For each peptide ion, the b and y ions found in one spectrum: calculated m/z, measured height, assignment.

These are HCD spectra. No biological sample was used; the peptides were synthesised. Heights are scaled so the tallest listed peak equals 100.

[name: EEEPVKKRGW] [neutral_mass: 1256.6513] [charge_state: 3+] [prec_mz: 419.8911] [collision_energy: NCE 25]
	[259.092, 2] b2
	[273.661, 1] y4 2+
	[337.708, 6] y5 2+
	[387.243, 7] y6 2+
	[418.220, 1] y3
	[435.769, 100] y7 2+
	[500.290, 23] y8 2+
	[527.288, 19] b9 2+
	[546.315, 5] y4
	[564.812, 9] y9 2+
	[674.410, 6] y5
	[773.478, 1] y6

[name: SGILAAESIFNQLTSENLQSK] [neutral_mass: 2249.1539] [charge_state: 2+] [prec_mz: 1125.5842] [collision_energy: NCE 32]
	[147.113, 8] y1
	[234.145, 38] y2
	[258.145, 92] b3
	[362.203, 23] y3
	[371.229, 40] b4
	[442.266, 46] b5
	[475.287, 21] y4
	[513.303, 49] b6
	[589.330, 51] y5
	[642.346, 31] b7
	[718.373, 27] y6
	[729.378, 23] b8
	[805.405, 77] y7
	[906.453, 83] y8
	[989.530, 7] b10
	[1019.537, 51] y9
	[1147.595, 24] y10
	[1231.632, 14] b12
	[1261.638, 60] y11
	[1408.707, 100] y12
	[1521.791, 23] y13
	[1608.823, 44] y14
	[1737.865, 21] y15
	[1808.902, 22] y16
	[1879.940, 14] y17

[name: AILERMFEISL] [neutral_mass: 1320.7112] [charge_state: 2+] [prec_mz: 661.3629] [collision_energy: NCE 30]
	[132.102, 19] y1
	[185.128, 15] b2
	[219.134, 80] y2
	[298.213, 6] b3
	[332.218, 4] y3
	[495.758, 6] b8 2+
	[583.356, 4] b5
	[595.816, 3] b10 2+
	[714.397, 4] b6
	[861.465, 16] b7
	[895.471, 3] y7
	[990.508, 100] b8
	[1024.513, 8] y8
	[1103.592, 52] b9
	[1137.597, 23] y9
	[1190.624, 10] b10

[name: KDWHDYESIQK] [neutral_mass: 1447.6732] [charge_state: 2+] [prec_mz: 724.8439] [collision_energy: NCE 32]
	[147.113, 77] y1
	[244.129, 39] b2
	[275.171, 75] y2
	[388.255, 20] y3
	[430.208, 33] b3
	[475.287, 52] y4
	[487.704, 17] b7 2+
	[510.243, 48] y8 2+
	[531.220, 52] b8 2+
	[567.267, 64] b4
	[587.762, 19] b9 2+
	[603.283, 76] y9 2+
	[604.330, 25] y5
	[651.791, 23] b10 2+
	[660.796, 43] y10 2+
	[682.294, 56] b5
	[767.393, 59] y6
	[845.358, 24] b6
	[882.420, 92] y7
	[974.400, 57] b7
	[1019.479, 84] y8
	[1061.432, 65] b8
	[1174.516, 100] b9
	[1205.559, 45] y9
	[1302.575, 37] b10
	[1320.585, 39] y10

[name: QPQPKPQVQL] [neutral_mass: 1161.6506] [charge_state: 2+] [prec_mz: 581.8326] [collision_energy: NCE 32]
	[132.102, 45] y1
	[226.119, 100] b2
	[260.160, 66] y2
	[338.692, 13] b6 2+
	[354.177, 21] b3
	[359.229, 15] y3
	[452.256, 38] b8 2+
	[516.285, 51] b9 2+
	[579.325, 13] b5
	[584.340, 83] y5
	[676.378, 28] b6
	[712.435, 15] y6
	[809.488, 98] y7
	[903.505, 23] b8
	[937.547, 9] y8

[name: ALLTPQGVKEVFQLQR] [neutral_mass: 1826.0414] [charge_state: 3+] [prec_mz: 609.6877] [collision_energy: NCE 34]
	[175.119, 7] y1
	[185.128, 34] b2
	[298.213, 8] b3
	[303.178, 3] y2
	[399.260, 4] b4
	[416.262, 4] y3
	[524.301, 3] y8 2+
	[544.320, 8] y4
	[602.346, 7] y10 2+
	[666.375, 7] y11 2+
	[691.389, 16] y5
	[706.401, 6] b13 2+
	[714.902, 100] y12 2+
	[765.425, 33] y13 2+
	[790.457, 10] y6
	[821.967, 23] y14 2+
	[878.509, 2] y15 2+
	[919.500, 15] y7
	[1047.595, 18] y8
	[1146.663, 3] y9
	[1203.684, 15] y10
	[1331.743, 3] y11
	[1428.796, 3] y12

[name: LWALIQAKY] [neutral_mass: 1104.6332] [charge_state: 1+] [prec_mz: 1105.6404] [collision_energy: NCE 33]
	[300.171, 30] b2
	[310.176, 12] y2
	[371.208, 100] b3
	[381.213, 5] y3
	[484.292, 34] b4
	[509.272, 9] y4
	[597.376, 7] b5
	[622.356, 7] y5
	[725.434, 4] b6
	[735.440, 3] y6
	[796.472, 4] b7
	[806.477, 3] y7

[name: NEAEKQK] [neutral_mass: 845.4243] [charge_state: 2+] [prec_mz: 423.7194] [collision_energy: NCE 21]
	[147.113, 10] y1
	[244.093, 57] b2
	[275.171, 6] y2
	[302.177, 4] y5 2+
	[315.130, 12] b3
	[366.698, 22] y6 2+
	[403.266, 14] y3
	[444.173, 10] b4
	[532.309, 19] y4
	[572.267, 2] b5
	[603.346, 100] y5
	[700.326, 9] b6
	[732.389, 10] y6

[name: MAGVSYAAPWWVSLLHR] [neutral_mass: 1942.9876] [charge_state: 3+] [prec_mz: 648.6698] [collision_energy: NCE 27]
	[175.119, 8] y1
	[203.085, 41] b2
	[260.106, 50] b3
	[312.178, 15] y2
	[359.175, 14] b4
	[425.262, 8] y3
	[455.767, 6] y7 2+
	[538.346, 7] y4
	[548.806, 6] y8 2+
	[597.333, 100] y9 2+
	[625.378, 40] y5
	[632.851, 31] y10 2+
	[668.370, 22] y11 2+
	[724.446, 33] y6
	[749.901, 19] y12 2+
	[751.344, 6] b8
	[793.417, 86] y13 2+
	[871.462, 38] y15 2+
	[906.981, 22] y16 2+
	[910.526, 23] y7
	[1096.605, 7] y8
	[1193.658, 77] y9
	[1264.695, 10] y10
	[1335.732, 11] y11

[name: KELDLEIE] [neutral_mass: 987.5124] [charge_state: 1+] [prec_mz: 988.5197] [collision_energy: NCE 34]
	[148.060, 8] y1
	[258.145, 30] b2
	[261.145, 14] y2
	[371.229, 66] b3
	[390.187, 3] y3
	[486.256, 89] b4
	[599.340, 59] b5
	[728.383, 100] b6
	[731.382, 2] y6
	[841.467, 49] b7

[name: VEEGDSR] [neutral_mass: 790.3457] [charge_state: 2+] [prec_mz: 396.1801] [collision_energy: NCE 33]
	[175.119, 10] y1
	[229.118, 22] b2
	[262.151, 100] y2
	[377.178, 3] y3
	[434.199, 25] y4
	[563.242, 66] y5
	[692.285, 45] y6

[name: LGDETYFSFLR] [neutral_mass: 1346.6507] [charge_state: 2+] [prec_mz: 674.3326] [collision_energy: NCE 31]
	[171.113, 16] b2
	[175.119, 18] y1
	[286.140, 38] b3
	[288.203, 11] y2
	[415.182, 8] b4
	[435.271, 13] y3
	[516.230, 6] b5
	[522.303, 50] y4
	[669.372, 100] y5
	[832.435, 100] y6
	[933.483, 84] y7
	[1062.526, 29] y8
	[1177.552, 25] y9
	[1234.574, 54] y10

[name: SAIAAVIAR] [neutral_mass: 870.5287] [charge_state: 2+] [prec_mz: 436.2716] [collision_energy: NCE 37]
	[159.076, 16] b2
	[175.119, 25] y1
	[246.156, 6] y2
	[272.160, 12] b3
	[343.198, 2] b4
	[359.240, 13] y3
	[458.309, 20] y4
	[529.346, 56] y5
	[600.383, 100] y6
	[713.467, 19] y7

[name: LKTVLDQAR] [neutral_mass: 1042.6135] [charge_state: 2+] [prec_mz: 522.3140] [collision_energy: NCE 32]
	[175.119, 4] y1
	[242.186, 23] b2
	[246.156, 1] y2
	[343.234, 6] b3
	[374.215, 13] y3
	[442.302, 2] b4
	[465.772, 18] y8 2+
	[489.242, 10] y4
	[602.326, 21] y5
	[701.394, 26] y6
	[802.442, 100] y7
	[930.537, 2] y8